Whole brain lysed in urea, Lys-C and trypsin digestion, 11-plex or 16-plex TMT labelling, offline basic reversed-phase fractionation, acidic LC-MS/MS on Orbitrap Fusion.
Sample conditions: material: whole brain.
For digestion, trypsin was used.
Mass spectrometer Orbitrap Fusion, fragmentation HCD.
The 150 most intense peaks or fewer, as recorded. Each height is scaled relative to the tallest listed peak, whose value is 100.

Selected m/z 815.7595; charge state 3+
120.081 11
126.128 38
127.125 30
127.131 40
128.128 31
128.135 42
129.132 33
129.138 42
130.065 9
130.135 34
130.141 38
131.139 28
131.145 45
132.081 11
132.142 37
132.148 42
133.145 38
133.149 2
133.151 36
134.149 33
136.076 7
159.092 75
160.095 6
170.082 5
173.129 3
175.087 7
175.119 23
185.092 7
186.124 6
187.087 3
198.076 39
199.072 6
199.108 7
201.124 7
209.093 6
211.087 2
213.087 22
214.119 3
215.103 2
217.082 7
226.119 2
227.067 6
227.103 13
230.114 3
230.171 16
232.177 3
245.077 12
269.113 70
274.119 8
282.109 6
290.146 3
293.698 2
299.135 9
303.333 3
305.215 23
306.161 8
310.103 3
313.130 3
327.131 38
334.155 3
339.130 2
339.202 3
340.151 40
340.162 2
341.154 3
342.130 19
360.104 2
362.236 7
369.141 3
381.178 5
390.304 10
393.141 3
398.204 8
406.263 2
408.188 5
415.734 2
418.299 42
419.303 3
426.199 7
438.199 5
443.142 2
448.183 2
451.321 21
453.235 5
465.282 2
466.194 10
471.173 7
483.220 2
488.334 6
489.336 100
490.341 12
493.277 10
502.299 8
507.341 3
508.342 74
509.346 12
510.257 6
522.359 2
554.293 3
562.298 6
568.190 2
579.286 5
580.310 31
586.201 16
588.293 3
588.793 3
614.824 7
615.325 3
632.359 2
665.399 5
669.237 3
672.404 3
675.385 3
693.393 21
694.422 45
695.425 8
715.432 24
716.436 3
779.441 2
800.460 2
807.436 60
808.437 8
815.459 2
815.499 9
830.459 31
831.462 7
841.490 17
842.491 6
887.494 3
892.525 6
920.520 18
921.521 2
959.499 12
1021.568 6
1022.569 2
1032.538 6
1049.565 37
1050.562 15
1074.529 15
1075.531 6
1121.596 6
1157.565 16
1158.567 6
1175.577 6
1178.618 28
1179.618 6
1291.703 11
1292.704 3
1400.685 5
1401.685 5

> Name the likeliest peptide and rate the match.
[+304.2071]-IAPEDEDTVGSWFWGK[+304.2071], probability 99%

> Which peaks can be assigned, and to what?
mz,ion
489.336,b2
159.092,imm(W)
508.342,y2
131.145,reporter
694.422,y3
418.299,b1
132.148,reporter
128.135,reporter
129.138,reporter
127.131,reporter
133.145,reporter
126.128,reporter
130.141,reporter
132.142,reporter
133.151,reporter
130.135,reporter
129.132,reporter
134.149,reporter
830.459,b5
128.128,reporter
127.125,reporter
131.139,reporter
715.432,b4
305.215,intact tag
451.321,y1
342.130,int PED
841.490,y4
1157.565,b8-H2O
586.201,int PEDED
1074.529,b7
959.499,b6
490.341,b2 iso1
509.346,y2 iso1
120.081,imm(F)
390.304,a1
695.425,y3 iso1
831.462,b5 iso1
471.173,int PEDE
160.095,imm(W) iso1
842.491,y4 iso1
1158.567,b8-H2O iso1
1175.577,b8
1075.531,b7 iso1
1401.685,b11-H2O iso1
1400.685,b11-H2O
419.303,b1 iso1
716.436,b4 iso1
339.202,y3-NH3++
360.104,int DED
133.149,reporter

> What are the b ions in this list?
b1, b2, b4, b5, b6, b7 and b8.